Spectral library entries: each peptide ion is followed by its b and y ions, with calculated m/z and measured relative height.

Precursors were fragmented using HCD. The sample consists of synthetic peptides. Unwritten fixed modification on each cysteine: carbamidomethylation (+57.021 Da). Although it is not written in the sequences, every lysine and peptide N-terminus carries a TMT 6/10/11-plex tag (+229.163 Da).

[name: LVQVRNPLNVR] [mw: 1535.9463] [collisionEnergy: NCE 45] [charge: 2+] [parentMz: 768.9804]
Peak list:
175.119|0.54 [y1]
274.187|0.08 [y2]
343.254|1.00 [b1]
388.230|0.05 [y3]
413.279|0.08 [b5(2+)]
442.323|0.33 [b2]
470.301|0.06 [b6(2+)]
484.293|0.02 [y8(2+)]
501.314|0.02 [y4]
518.827|0.04 [b7(2+)]
570.381|0.74 [b3]
575.369|0.04 [b8(2+)]
598.367|0.19 [y5]
632.390|0.07 [b9(2+)]
669.450|0.17 [b4]
712.410|0.11 [y6]
825.551|0.05 [b5]
939.594|0.04 [b6]
1263.773|0.04 [b9]
$$$$

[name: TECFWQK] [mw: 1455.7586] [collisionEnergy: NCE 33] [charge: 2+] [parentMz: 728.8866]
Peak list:
331.218|0.48 [b1]
376.276|1.00 [y1]
460.260|0.58 [b2]
504.334|0.57 [y2]
620.291|0.38 [b3]
690.414|0.47 [y3]
767.360|0.43 [b4]
837.482|0.20 [y4]
953.439|0.21 [b5]
997.513|0.21 [y5]
1081.497|0.20 [b6]
1126.555|0.15 [y6]
$$$$

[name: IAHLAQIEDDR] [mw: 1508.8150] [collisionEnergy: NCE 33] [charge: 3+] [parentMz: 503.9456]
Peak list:
175.119|0.28 [y1]
276.179|1.00 [b3(2+)]
290.146|0.54 [y2]
332.721|0.43 [b4(2+)]
343.254|0.08 [b1]
368.239|0.32 [b5(2+)]
405.173|0.08 [y3]
414.291|0.49 [b2]
432.269|0.26 [b6(2+)]
488.811|0.02 [b7(2+)]
534.215|0.16 [y4]
551.350|0.66 [b3]
610.845|0.03 [b9(2+)]
647.299|0.18 [y5]
664.434|0.05 [b4]
735.471|0.06 [b5]
775.358|0.15 [y6]
846.395|0.23 [y7]
959.479|0.04 [y8]
$$$$

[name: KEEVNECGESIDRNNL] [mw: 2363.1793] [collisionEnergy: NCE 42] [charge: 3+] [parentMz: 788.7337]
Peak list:
246.145|0.02 [y2]
294.218|0.09 [b1(2+)]
358.739|0.42 [b2(2+)]
360.188|0.02 [y3]
423.260|1.00 [b3(2+)]
472.794|0.18 [b4(2+)]
516.289|0.50 [y4]
529.816|0.43 [b5(2+)]
587.428|0.09 [b1]
594.337|0.27 [b6(2+)]
631.316|0.10 [y5]
674.353|0.14 [b7(2+)]
702.863|0.13 [b8(2+)]
716.471|0.08 [b2]
744.400|0.07 [y6]
767.385|0.16 [b9(2+)]
810.901|0.09 [b10(2+)]
831.432|0.18 [y7]
845.513|0.16 [b3]
924.956|0.03 [b12(2+)]
944.582|0.04 [b4]
960.474|0.03 [y8]
1003.007|0.01 [b13(2+)]
1017.496|0.14 [y9]
1058.625|0.05 [b5]
1177.527|0.10 [y10]
1187.667|0.03 [b6]
1306.569|0.04 [y11]
1420.612|0.05 [y12]
1519.681|0.02 [y13]
$$$$

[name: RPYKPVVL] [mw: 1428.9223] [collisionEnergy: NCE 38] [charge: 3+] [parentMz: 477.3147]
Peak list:
132.102|0.55 [y1]
193.639|0.38 [b1(2+)]
231.170|0.63 [y2]
323.697|0.12 [b3(2+)]
386.271|0.45 [b1]
392.778|0.08 [y5(2+)]
427.292|0.22 [y4]
502.326|0.75 [b4(2+)]
522.836|0.45 [y7(2+)]
550.853|0.27 [b5(2+)]
600.387|1.00 [b6(2+)]
646.387|0.22 [b3]
649.921|0.18 [b7(2+)]
1044.666|0.12 [y7]
$$$$

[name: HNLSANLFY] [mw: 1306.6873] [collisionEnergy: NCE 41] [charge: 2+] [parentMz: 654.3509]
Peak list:
182.081|0.15 [y1]
329.150|0.09 [y2]
341.198|0.38 [b4(2+)]
367.229|0.37 [b1]
376.716|0.10 [b5(2+)]
433.738|0.15 [b6(2+)]
481.272|0.70 [b2]
490.280|0.05 [b7(2+)]
594.356|0.40 [b3]
681.388|0.38 [b4]
752.425|0.41 [b5]
866.468|1.00 [b6]
979.552|0.05 [b7]
$$$$

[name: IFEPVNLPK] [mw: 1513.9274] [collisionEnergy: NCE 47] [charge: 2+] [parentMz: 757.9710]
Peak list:
343.254|0.82 [b1]
376.276|0.37 [y1]
473.328|1.00 [y2]
490.323|0.42 [b2]
586.413|0.07 [y3]
619.365|0.53 [b3]
700.456|0.05 [y4]
716.418|0.11 [b4]
815.486|0.08 [b5]
896.577|0.03 [y6]
929.529|0.09 [b6]
1042.613|0.01 [b7]
$$$$

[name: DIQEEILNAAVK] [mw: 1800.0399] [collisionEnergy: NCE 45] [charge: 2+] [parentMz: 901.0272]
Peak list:
345.197|1.00 [b1]
376.276|0.43 [y1]
458.281|0.29 [b2]
475.344|0.14 [y2]
546.381|0.12 [y3]
586.340|0.30 [b3]
617.418|0.09 [y4]
715.382|0.29 [b4]
731.461|0.07 [y5]
844.425|0.46 [b5]
957.509|0.15 [b6]
1070.593|0.06 [b7]
1184.636|0.04 [b8]
1255.673|0.02 [b9]
$$$$